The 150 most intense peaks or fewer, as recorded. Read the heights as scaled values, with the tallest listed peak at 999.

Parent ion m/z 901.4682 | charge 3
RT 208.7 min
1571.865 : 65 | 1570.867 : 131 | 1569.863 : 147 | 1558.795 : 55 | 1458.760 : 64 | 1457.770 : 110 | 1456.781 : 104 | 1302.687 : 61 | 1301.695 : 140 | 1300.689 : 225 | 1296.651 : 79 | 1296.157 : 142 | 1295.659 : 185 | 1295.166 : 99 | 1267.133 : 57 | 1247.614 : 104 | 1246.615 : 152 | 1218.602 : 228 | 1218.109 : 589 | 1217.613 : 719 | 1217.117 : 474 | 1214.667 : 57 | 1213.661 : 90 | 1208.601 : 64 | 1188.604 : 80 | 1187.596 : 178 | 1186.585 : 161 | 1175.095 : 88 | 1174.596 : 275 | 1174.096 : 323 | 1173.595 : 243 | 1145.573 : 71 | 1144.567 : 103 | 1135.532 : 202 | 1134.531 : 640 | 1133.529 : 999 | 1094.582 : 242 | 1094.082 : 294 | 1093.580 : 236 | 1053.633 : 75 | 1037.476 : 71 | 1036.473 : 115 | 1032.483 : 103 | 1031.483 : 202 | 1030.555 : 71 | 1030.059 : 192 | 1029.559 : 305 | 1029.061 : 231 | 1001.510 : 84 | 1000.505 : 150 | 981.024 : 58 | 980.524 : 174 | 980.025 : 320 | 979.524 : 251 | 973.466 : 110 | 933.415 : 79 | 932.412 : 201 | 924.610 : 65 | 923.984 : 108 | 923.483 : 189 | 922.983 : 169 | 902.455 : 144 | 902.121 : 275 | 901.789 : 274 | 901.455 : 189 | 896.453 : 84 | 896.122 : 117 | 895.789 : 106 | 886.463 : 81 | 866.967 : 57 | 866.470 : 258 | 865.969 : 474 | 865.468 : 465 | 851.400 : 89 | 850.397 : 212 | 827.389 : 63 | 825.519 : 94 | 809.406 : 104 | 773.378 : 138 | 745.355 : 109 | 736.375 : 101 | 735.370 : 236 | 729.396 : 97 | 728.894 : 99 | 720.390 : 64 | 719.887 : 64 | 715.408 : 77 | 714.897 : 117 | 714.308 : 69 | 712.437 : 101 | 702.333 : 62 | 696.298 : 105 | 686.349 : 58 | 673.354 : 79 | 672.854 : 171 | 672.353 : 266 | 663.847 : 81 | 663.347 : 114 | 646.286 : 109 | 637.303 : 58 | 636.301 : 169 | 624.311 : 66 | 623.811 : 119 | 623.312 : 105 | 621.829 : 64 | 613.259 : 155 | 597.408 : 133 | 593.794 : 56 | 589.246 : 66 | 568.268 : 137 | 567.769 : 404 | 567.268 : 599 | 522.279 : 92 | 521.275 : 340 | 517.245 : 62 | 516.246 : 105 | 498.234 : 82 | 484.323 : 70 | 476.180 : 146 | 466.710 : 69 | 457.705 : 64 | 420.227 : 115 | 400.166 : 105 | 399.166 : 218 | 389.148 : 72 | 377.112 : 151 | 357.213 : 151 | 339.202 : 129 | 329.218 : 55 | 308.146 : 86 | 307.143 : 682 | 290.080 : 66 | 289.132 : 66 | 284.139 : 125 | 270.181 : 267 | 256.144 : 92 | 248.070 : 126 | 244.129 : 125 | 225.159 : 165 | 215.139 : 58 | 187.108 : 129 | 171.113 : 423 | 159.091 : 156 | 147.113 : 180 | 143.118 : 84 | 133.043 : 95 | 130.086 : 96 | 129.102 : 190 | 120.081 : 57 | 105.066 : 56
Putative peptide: LGVSC[+57.0215]EVIDLRTIIPWDVDTIC[+57.0215]K
Certainty: 0.99
Alternatives: none
Elemental formula: C119H196N30O37S2; Mass error: +0.3 ppm; Matched intensity: 79%; Cleavages seen: 21 of 22; Protein: 2-oxoisovalerate dehydrogenase subunit beta, mitochondrial (BCKDHB, P21953); Residues the ladder does not order: L10-R11
Peak annotations: 147.113 (y1); 307.143 (y2); 420.227 (y3); 521.275 (y4); 636.301 (y5); 735.370 (y6); 850.397 (y7); 1036.473 (y8); 1133.529 (y9); 567.268 (y9 2+); 1246.615 (y10); 623.811 (y10 2+); 865.468 (y14 2+); 922.983 (y15 2+); 979.524 (y16 2+); 1029.061 (y17 2+); 1093.580 (y18 2+); 1173.595 (y19 2+); 1217.117 (y20 2+); 1295.166 (y22 2+); 171.113 (b2); 270.181 (b3); 357.213 (b4); 646.286 (b6); 745.355 (b7); 973.466 (b9); 621.829 (b11 2+); 672.353 (b12 2+); 1456.781 (b13); 728.894 (b13 2+); 1569.863 (b14); 129.102 (y1-H2O); 130.086 (y1-NH3); 289.132 (y2-H2O); 1208.601 (y20-NH3 2+); 339.202 (b4-H2O); 663.347 (b12-H2O 2+); 719.887 (b13-H2O 2+); 143.118 (a2); 329.218 (a4); 895.789 (p-NH3 3+); 187.108 (VS internal); 215.139 (TI internal); 244.129 (GVS internal); 248.070 (SC[+57.0215] internal); 256.144 (PW-CO internal); 284.139 (PW internal); 290.080 (C[+57.0215]E internal); 377.112 (SC[+57.0215]E internal); 389.148 (C[+57.0215]EV internal); 399.166 (PWD internal); 476.180 (VSC[+57.0215]E internal); 484.323 (LRTI internal); 498.234 (PWDV internal); 613.259 (PWDVD internal); 714.308 (PWDVDT internal); 133.043 (imm(C(cam))); 159.091 (imm(W)); 308.146 (y2 isotope); 400.166 (PWD internal isotope); 522.279 (y4 isotope); 567.769 (y9 2+ isotope); 568.268 (y9 2+ 2nd isotope); 624.311 (y10 2+ isotope); 637.303 (y5 isotope); 663.847 (b12-H2O 2+ isotope); 672.854 (b12 2+ isotope); 673.354 (b12 2+ 2nd isotope); 720.390 (b13-H2O 2+ isotope); 729.396 (b13 2+ isotope); 736.375 (y6 isotope); 851.400 (y7 isotope); 865.969 (y14 2+ isotope); 866.470 (y14 2+ 2nd isotope); 866.967 (y14 2+ 3rd isotope); 896.122 (p-NH3 3+ isotope); 896.453 (p-NH3 3+ 2nd isotope); 923.483 (y15 2+ isotope); 923.984 (y15 2+ 2nd isotope); 980.025 (y16 2+ isotope); 980.524 (y16 2+ 2nd isotope); 981.024 (y16 2+ 3rd isotope); 1029.559 (y17 2+ isotope); 1030.059 (y17 2+ 2nd isotope); 1030.555 (y17 2+ 3rd isotope); 1037.476 (y8 isotope); 1094.082 (y18 2+ isotope); 1094.582 (y18 2+ 2nd isotope); 1134.531 (y9 isotope); 1135.532 (y9 2nd isotope); 1174.096 (y19 2+ isotope); 1174.596 (y19 2+ 2nd isotope); 1175.095 (y19 2+ 3rd isotope); 1217.613 (y20 2+ isotope); 1218.109 (y20 2+ 2nd isotope); 1218.602 (y20 2+ 3rd isotope); 1247.614 (y10 isotope); 1295.659 (y22 2+ isotope); 1296.157 (y22 2+ 2nd isotope); 1296.651 (y22 2+ 3rd isotope); 1570.867 (b14 isotope); 1571.865 (b14 2nd isotope)

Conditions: Source species: Homo sapiens. The sample: method: Q Exactive, LC-MS/MS. For digestion, trypsin was used. The fragmentation method was HCD.